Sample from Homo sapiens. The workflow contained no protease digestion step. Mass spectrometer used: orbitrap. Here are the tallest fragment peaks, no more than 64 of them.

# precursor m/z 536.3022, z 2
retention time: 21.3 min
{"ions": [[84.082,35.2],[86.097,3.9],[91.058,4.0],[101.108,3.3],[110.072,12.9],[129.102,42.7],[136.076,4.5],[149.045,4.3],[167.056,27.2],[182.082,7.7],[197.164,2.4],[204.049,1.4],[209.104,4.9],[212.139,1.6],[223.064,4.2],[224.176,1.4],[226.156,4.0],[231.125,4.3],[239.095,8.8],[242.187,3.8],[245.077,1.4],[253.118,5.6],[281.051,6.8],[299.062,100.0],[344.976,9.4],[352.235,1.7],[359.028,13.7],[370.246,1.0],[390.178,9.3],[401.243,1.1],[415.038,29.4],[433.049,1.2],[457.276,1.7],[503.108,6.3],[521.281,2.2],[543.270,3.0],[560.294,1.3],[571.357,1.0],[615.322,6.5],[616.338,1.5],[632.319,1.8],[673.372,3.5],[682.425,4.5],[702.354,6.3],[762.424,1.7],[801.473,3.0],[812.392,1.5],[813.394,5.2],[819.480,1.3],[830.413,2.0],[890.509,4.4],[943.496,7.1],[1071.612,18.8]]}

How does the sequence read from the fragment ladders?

The 2+ precursor at m/z 536.3022 corresponds to a neutral mass of 1070.590 Da.

y ladder from the C-terminus, baseline water + proton = 19.018:
y1 182.082: +163.064 = Y
y2 253.118: +71.036 = A
y3 390.178: +137.060 = H
y5 615.322: +225.144 = a mass that would fit K + P
y6 702.354: +87.032 = S
y7 830.413: +128.059 = Q
y8 943.496: +113.083 = L/I
Intact peptide (MH+) less the final y ion: 128.10 = K

Reading the b ions from the N-terminus, with a proton (1.007) as the start:
b2 242.187: +241.180 = a mass that would fit K + L/I
b3 370.246: +128.059 = Q
b4 457.276: +87.030 = S
b6 682.425: +225.149 = a mass that would fit K + P
b7 819.480: +137.055 = H
b8 890.509: +71.029 = A
Step from the last b ion to MH+ less water: 163.08 = Y

These steps get as far as KLQS[gap 225.149]HAY, leaving the gaps open. L = Leu or Ile.

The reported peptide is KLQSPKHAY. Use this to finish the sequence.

225.149: PK, 225.148 by calculation
The whole peptide comes to 1070.587 Da, against 1070.590 measured.

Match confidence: 99%
Interpreted peaks: 182.082: y1 | 253.118: y2 | 390.178: y3 | 615.322: y5 | 702.354: y6 | 830.413: y7 | 943.496: y8 | 242.187: b2 | 370.246: b3 | 457.276: b4 | 682.425: b6 | 819.480: b7 | 890.509: b8 | 812.392: y7-H2O | 813.394: y7-NH3 | 224.176: b2-H2O | 352.235: b3-H2O | 801.473: b7-H2O | 401.243: b7-H2O 2+ | 101.108: a1 | 84.082: Imm-K-NH3 | 86.097: Imm-L/I | 110.072: Imm-H | 136.076: Imm-Y